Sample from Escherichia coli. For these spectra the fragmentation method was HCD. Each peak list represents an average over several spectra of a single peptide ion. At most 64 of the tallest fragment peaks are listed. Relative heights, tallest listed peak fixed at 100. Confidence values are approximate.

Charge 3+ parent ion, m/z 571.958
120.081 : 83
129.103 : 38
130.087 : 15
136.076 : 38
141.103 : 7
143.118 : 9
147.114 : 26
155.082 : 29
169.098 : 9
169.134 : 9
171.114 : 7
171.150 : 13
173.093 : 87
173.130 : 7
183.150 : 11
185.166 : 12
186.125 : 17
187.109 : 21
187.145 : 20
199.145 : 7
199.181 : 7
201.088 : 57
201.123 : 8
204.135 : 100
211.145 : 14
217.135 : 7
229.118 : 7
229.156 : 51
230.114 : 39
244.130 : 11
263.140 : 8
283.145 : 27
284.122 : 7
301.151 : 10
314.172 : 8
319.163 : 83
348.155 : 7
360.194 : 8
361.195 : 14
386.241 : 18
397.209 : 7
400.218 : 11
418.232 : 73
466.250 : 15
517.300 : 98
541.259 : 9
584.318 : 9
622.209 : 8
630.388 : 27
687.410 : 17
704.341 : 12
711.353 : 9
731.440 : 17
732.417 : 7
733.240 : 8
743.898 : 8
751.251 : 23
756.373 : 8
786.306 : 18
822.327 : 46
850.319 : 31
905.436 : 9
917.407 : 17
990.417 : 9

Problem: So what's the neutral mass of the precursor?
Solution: Result 1712.852 Da; calc: (m/z − 1.00728) × 3.

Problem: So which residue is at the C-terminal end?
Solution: Residue: lysine (K).

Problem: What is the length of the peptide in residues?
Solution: Its length is 15 residues.

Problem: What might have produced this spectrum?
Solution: AEFYSE(co2)VLTIVVDGK
Match confidence: almost certain

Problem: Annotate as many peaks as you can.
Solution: 147.114 is y1+; 204.135 is y2+; 319.163 is y3+; 418.232 is y4+; 517.300 is y5+; 630.388 is y6+; 731.440 is y7+; 201.088 is b2+; 348.155 is b3+; 129.103 is y1-H2O+; 130.087 is y1-NH3+; 186.125 is y2-H2O+; 187.109 is y2-NH3+; 301.151 is y3-H2O+; 400.218 is y4-H2O+; 173.093 is a2+; 171.150 is int VV-CO; 199.145 is int VV; 314.172 is int VVD; 120.081 is Imm-F; 136.076 is Imm-Y

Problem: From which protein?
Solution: Large ribosomal subunit protein bL25 (rplY, P68919), residues 54 to 68.

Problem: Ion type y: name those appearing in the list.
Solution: y1, y2, y3, y4, y5, y6 and y7.